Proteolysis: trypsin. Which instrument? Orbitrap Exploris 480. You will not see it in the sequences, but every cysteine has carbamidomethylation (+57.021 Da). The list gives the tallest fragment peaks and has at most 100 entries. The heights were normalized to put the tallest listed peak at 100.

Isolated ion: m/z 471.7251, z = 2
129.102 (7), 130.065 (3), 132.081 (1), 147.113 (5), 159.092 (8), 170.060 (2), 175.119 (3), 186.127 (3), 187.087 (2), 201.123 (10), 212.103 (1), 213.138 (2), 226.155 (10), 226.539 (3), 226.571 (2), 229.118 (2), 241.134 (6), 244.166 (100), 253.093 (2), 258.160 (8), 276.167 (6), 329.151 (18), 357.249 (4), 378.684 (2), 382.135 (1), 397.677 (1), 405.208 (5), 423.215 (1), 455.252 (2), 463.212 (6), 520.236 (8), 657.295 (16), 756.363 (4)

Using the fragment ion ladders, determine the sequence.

Precursor record: m/z 471.7251 | charge 2+ | neutral mass 941.436 Da.

Reading from the C-terminal end, the y series starts at water plus a proton (19.018):
y1 175.119: +156.101 = R
y2 276.167: +101.048 = T
y3 405.208: +129.041 = E
y4 520.236: +115.028 = D
y5 657.295: +137.059 = H
y6 756.363: +99.068 = V
From the last y ion up to MH+: 186.08 = W

The peptide that matches is WVHDETR, with a calculated mass of 941.436 Da.

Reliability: 99%
What each peak is: 159.092 = immonium W | 175.119 = y1 | 258.160 = a2 | 276.167 = y2 | 329.151 = y5 2+ | 378.684 = y6 2+ | 382.135 = internal-HDE | 405.208 = y3 | 423.215 = b3 | 463.212 = p-NH3 2+ | 520.236 = y4 | 657.295 = y5 | 756.363 = y6